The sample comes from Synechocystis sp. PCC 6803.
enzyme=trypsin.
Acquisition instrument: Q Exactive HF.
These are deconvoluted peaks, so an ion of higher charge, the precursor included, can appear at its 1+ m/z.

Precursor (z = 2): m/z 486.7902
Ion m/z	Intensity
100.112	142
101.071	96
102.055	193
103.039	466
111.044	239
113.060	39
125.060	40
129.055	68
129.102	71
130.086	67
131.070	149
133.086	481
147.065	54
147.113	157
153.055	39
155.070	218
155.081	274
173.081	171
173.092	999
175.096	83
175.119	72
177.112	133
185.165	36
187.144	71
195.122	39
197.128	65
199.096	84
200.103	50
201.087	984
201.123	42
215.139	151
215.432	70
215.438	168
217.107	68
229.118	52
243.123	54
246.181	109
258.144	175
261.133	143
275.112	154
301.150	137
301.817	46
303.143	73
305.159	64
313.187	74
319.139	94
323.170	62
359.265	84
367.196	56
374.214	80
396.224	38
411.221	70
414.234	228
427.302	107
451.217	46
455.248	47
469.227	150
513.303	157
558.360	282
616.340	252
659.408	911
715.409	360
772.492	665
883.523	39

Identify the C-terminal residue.
It is lysine (K).

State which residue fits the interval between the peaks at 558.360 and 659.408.
The two peaks differ by 101.048; this matches threonine (T), residue mass 101.048.

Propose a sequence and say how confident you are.
AEITAQLVK (prob. 99%)

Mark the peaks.
101.071 imm. Q, 102.055 imm. E, 129.102 y1-H2O, 130.086 y1-NH3, 147.113 y1, 173.092 a2, 201.087 b2, 246.181 y2, 301.150 int(TAQ), 313.187 int(AQL), 359.265 y3, 414.234 int(ITAQ), 558.360 y5, 659.408 y6, 772.492 y7, 883.523 y8-H2O